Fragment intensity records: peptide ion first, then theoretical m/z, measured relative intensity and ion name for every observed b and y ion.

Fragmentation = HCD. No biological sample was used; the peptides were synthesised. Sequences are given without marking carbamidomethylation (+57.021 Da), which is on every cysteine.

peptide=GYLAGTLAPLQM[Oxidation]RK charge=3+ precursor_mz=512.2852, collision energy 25
	147.113   3 "y1"
	221.092   31 "b2"
	289.658   1 "y4²⁺"
	334.176   21 "b3"
	394.726   8 "y6²⁺"
	405.213   4 "b4"
	430.245   7 "y7²⁺"
	450.249   1 "y3"
	462.235   1 "b5"
	486.787   7 "y8²⁺"
	537.310   5 "y9²⁺"
	563.282   1 "b6"
	565.821   70 "y10²⁺"
	578.308   1 "y4"
	601.340   100 "y11²⁺"
	657.882   65 "y12²⁺"
	691.392   1 "y5"
	788.445   23 "y6"
	859.482   6 "y7"
	972.566   2 "y8"

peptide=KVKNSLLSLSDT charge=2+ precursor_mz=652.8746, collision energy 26
	120.066   11 "y1"
	228.171   6 "b2"
	235.092   16 "y2"
	322.124   18 "y3"
	356.266   5 "b3"
	392.258   1 "b7²⁺"
	435.209   8 "y4"
	435.774   8 "b8²⁺"
	492.316   13 "b9²⁺"
	522.241   14 "y5"
	535.832   15 "b10²⁺"
	557.341   4 "b5"
	593.346   100 "b11²⁺"
	635.325   8 "y6"
	670.425   12 "b6"
	748.409   1 "y7"
	783.509   29 "b7"
	870.541   15 "b8"
	949.484   1 "y9"
	983.625   20 "b9"
	1070.657   7 "b10"
	1077.579   5 "y10"
	1176.647   3 "y11"
	1185.684   2 "b11"

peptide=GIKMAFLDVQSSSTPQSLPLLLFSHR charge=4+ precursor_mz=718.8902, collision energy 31
	171.113   13 "b2"
	175.119   16 "y1"
	299.208   3 "b3"
	312.178   5 "y2"
	330.185   5 "y5²⁺"
	386.727   2 "y6²⁺"
	399.210   15 "y3"
	430.248   6 "b4"
	438.736   11 "b8²⁺"
	469.942   15 "y12³⁺"
	488.270   8 "b9²⁺"
	491.795   13 "y8²⁺"
	501.285   12 "b5"
	546.278   30 "y4"
	552.299   4 "b10²⁺"
	591.853   3 "y10²⁺"
	595.816   3 "b11²⁺"
	648.354   20 "b6"
	659.362   23 "y5"
	704.409   100 "y12²⁺"
	754.933   18 "y13²⁺"
	761.438   16 "b7"
	772.446   15 "y6"
	791.425   4 "y21³⁺"
	798.449   16 "y14²⁺"
	841.965   17 "y15²⁺"
	876.465   60 "b8"
	885.481   46 "y16²⁺"
	949.510   13 "y17²⁺"
	975.533   16 "b9"
	982.583   80 "y8"
	1095.667   9 "y9"
	1182.699   11 "y10"
	1407.811   13 "y12"